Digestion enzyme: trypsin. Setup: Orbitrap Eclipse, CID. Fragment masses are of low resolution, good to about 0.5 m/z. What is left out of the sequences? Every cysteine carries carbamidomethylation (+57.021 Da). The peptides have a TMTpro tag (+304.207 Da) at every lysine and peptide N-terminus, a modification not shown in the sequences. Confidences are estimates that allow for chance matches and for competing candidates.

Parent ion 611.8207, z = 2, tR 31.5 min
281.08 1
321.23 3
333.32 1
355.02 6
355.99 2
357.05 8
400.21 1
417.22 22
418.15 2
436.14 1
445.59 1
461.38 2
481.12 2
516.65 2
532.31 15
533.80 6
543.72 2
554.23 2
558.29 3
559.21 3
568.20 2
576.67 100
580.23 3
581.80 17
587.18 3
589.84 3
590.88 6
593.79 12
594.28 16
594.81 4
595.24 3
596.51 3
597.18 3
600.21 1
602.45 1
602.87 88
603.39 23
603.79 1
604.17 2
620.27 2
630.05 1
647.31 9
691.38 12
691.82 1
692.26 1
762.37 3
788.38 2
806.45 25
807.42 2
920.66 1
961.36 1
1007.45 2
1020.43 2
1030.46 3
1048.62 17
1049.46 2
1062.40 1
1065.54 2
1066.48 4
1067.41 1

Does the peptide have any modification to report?
None to report.

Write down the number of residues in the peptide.
A total of 7 residues.

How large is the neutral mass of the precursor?
1221.627 Da, which is the difference m/z − 1.00728 multiplied by 2.

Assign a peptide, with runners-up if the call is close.
RDDDLER
Reliability: 98%

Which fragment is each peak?
417.22 y3, 418.15 y3 iso1, 461.38 b1, 532.31 y4, 558.29 b2-H2O, 559.21 b2-NH3, 602.87 parent-H2O++, 647.31 y5, 691.38 b3, 762.37 y6, 806.45 b4, 807.42 b4 iso1, 1030.46 b6-H2O, 1048.62 b6, 1049.46 b6 iso1

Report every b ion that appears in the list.
b1, b3, b4 and b6.

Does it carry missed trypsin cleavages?
1, namely after R1.